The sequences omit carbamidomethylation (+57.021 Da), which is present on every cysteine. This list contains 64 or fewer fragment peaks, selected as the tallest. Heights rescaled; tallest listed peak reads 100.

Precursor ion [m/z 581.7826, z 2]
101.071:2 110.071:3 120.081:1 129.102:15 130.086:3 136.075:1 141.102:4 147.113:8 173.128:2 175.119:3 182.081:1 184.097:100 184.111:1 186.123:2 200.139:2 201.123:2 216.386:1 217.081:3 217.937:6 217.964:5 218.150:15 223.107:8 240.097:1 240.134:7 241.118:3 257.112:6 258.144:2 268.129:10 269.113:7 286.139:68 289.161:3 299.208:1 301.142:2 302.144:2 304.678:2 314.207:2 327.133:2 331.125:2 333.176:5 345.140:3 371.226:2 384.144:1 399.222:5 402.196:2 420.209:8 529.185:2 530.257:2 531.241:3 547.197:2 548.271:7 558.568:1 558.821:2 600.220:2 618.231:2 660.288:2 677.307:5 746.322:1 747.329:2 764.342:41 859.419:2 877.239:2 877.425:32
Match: GK[+100.0160]ISEQSDAK 0.90
Calculated monoisotopic mass: 1161.5513 Da; Precursor error: -0.6 ppm; Precursor neutral mass: 1161.551 Da; Order not shown by the fragments: G1-K2
Annotated peaks: Imm-Q at 101.071; y1-H2O at 129.102; y1-NH3 at 130.086; y1 at 147.113; y2-H2O at 200.139; y2-NH3 at 201.123; SE internal at 217.081; y2 at 218.150; a2 at 258.144; b2-H2O at 268.129; b2-NH3 at 269.113; b2 at 286.139; QSD internal at 331.125; y3 at 333.176; SEQ internal at 345.140; a3 at 371.226; b3 at 399.222; y4-H2O at 402.196; y4 at 420.209; y5-H2O at 530.257; y5-NH3 at 531.241; y5 at 548.271; y6-NH3 at 660.288; y6 at 677.307; y7 at 764.342; y8-H2O at 859.419; y8 at 877.425

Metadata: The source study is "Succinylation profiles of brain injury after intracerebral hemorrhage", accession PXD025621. Derived from Mus musculus. The study asks how lysine succinylation of brain proteins changes after intracerebral hemorrhage in mice. Hemorrhage was induced by collagenase injection into the left striatum, with saline-injected sham controls. Brain tissue was taken 3 days later for label-free quantitative succinylproteomics, with three biological replicates per group. Brain tissue lysed in urea buffer with nicotinamide and trichostatin A, trypsin-digested, succinyllysine peptides enriched with antibody beads, C18 ZipTip desalting; EASY-nLC 1200 reverse-phase gradient, Q Exactive HF(-X) data-dependent HCD, label-free quantification. Conditions of this sample: strain: C57BL/6; material: brain tissue; treatment: sham (saline injection); time: 3 days after surgery; extract: succinyllysine-enriched peptides. Digestion was done with trypsin. Setup: Q Exactive HF, HCD.